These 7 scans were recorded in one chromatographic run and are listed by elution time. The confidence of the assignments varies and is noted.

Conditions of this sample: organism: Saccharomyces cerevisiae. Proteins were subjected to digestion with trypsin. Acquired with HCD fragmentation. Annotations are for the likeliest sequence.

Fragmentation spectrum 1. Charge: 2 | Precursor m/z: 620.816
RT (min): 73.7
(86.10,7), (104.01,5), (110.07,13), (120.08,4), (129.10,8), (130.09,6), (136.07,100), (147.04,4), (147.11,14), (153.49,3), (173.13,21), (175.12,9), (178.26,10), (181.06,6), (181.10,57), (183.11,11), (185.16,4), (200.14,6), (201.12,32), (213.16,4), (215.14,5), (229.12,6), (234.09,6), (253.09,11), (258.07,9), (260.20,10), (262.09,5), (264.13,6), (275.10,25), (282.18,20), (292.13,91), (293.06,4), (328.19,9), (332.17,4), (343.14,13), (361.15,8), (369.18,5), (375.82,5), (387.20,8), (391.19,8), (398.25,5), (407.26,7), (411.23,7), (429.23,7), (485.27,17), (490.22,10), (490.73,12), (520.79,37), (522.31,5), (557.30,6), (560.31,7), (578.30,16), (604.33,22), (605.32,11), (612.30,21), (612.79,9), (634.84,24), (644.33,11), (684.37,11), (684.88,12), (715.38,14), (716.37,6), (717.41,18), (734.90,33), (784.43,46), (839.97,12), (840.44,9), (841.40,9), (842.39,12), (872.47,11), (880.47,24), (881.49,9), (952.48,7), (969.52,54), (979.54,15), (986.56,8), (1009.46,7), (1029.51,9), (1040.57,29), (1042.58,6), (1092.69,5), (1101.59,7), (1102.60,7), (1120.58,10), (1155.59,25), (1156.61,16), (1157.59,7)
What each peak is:
147.11  y1 +K
260.20  y2 +L
604.33  y6
717.41  y7 +I
880.47  y8 +Y
979.54  y9 +V
262.09  b2 +C[+71.0371]S
361.15  b3 +V
129.10  y1-H2O
130.09  y1-NH3
343.14  b3-H2O
234.09  a2
612.30  parent-NH3 2+
86.10  imm. L/I
136.07  imm. Y
Match: C[+71.0371]SVYIGEGTLK [90%]
Observed mass: 1239.617 Da

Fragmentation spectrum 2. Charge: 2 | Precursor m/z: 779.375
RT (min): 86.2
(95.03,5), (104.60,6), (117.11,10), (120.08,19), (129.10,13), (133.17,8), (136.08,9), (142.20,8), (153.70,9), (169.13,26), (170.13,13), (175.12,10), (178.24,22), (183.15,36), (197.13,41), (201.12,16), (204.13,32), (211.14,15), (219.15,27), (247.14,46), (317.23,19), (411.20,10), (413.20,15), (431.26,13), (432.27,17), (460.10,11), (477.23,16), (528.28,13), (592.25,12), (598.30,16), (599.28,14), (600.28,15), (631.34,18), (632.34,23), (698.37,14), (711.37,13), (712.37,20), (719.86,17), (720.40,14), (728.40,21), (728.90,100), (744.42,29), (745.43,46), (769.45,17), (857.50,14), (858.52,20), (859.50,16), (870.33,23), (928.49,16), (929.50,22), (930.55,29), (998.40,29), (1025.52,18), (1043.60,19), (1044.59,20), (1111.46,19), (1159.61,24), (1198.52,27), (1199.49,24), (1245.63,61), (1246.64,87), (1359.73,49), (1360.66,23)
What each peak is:
477.23  y5
592.25  y6 +D
870.33  y8 +YD
998.40  y9 +Q
1198.52  y11 +SL
247.14  b2 +VF
129.10  y1-H2O
219.15  a2
120.08  imm. F
136.08  imm. Y
Match: VFLSLQYDDGGSEK [90%]
Molecular formula: C69H104N16O25
Calculated mass: 1556.7359 Da
Backbone bonds with an ion: 6 of 13
Observed mass: 1556.735 Da

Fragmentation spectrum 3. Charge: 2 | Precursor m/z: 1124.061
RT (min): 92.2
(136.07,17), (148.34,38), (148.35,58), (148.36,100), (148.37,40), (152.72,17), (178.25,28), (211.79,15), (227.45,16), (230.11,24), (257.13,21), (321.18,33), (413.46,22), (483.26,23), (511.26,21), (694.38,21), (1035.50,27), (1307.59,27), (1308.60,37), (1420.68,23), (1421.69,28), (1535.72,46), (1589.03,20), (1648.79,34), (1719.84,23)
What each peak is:
321.18  y3 +SSK
1035.50  y10
1307.59  y13 +ANS
1420.68  y14 +L
1535.72  y15 +D
1648.79  y16 +L
1719.84  y17 +A
230.11  b3 +SAA
511.26  b6-NH3
694.38  b8-H2O
1308.60  y13 M+1
1421.69  y14 M+1
Match: SAAGQLALDLANSGDESNVISSK [90%]
Molecular formula: C92H155N27O38
Calculated mass: 2246.1026 Da
Backbone bonds with an ion: 8 of 22
Observed mass: 2246.107 Da

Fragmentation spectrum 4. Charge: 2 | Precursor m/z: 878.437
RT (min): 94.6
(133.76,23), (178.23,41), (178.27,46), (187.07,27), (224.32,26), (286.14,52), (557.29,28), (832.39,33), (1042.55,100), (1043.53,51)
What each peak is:
1042.55  y9
187.07  b2 +DA
286.14  b3 +V
557.29  y5-H2O
Match: DAVADLEPQELEELGK [60%]; alternatively anything else [40%]
Observed mass: 1754.859 Da

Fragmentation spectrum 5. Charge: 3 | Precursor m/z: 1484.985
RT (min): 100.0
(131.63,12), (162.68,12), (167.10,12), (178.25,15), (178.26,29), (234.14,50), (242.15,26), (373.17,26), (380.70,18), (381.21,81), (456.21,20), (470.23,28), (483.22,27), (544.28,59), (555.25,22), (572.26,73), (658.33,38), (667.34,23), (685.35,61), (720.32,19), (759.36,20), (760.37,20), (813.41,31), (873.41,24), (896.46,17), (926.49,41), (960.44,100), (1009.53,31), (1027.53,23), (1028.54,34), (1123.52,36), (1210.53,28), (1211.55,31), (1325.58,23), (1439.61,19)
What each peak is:
234.14  y2 +SK
381.21  y3 +F
544.28  y4 +Y
658.33  y5 +N
759.36  y6 +T
873.41  y7 +N
960.44  y8 +S
1123.52  y9 +Y
1210.53  y10 +S
1325.58  y11 +D
1439.61  y12 +N
720.32  y12 2+
373.17  b4
572.26  b6 +QA
685.35  b7 +I
813.41  b8 +Q
926.49  b9 +L
1027.53  b10 +T
483.22  b5-H2O
555.25  b6-NH3
667.34  b7-H2O
1009.53  b10-H2O
242.15  internal LQ
470.23  internal PISGD
Match: GSDLQAIQLTPISGDYSTYVM(+15.99)ADNNNNDNDSYSNTNYFSK [90%]
Molecular formula: C188H278N50O74S
Calculated mass: 4451.9248 Da
Backbone bonds with an ion: 17 of 39
Observed mass: 4451.933 Da

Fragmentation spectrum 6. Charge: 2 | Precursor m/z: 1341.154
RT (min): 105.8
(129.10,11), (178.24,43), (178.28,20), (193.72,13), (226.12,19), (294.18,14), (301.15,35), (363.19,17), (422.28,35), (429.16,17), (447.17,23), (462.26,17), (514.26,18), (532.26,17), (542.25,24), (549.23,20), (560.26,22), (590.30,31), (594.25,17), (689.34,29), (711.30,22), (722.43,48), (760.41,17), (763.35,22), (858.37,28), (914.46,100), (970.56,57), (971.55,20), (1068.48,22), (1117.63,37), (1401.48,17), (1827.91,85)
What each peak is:
363.19  y3 +SEK
462.26  y4 +V
760.41  y7 +AVQ
970.56  y9 +PI
1117.63  y10 +F
1827.91  y17
914.46  y17 2+
447.17  b4
560.26  b5 +I
129.10  y1-H2O
429.16  b4-H2O
542.25  b5-H2O
Match: ETTDIFFPPDATNDFPIAVQVSEK [90%]
Molecular formula: C122H181N27O41
Calculated mass: 2680.2908 Da
Backbone bonds with an ion: 8 of 23
Observed mass: 2680.293 Da

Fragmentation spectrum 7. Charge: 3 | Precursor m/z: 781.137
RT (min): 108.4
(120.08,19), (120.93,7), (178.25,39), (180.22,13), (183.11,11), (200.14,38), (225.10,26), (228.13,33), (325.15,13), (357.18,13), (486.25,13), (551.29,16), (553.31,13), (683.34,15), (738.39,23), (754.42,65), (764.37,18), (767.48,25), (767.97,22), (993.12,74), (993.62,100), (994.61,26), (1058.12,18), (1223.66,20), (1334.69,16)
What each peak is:
767.48  y13 2+
993.12  y17 2+
228.13  b2 +NL
357.18  b3 +E
200.14  a2
993.62  y17 2+ M+1
Match: NLEPLLQPLLRPIDQVILTR [60%]; alternatively anything else [40%]
Observed mass: 2340.389 Da